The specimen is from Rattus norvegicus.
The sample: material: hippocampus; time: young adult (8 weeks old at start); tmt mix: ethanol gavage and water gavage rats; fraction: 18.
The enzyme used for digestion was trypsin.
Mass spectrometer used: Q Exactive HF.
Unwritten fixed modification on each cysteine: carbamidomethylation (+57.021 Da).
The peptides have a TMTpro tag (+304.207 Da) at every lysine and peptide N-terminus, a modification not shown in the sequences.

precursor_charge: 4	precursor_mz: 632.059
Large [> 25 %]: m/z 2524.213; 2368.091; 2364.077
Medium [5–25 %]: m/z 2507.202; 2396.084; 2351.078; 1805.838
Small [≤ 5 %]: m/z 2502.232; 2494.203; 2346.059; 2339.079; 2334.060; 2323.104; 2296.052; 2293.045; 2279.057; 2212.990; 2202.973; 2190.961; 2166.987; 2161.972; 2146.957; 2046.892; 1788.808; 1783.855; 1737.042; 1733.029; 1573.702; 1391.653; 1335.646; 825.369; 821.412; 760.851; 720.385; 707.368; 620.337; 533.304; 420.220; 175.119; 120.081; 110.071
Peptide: no reliable match
Precursor neutral mass: 2524.207 Da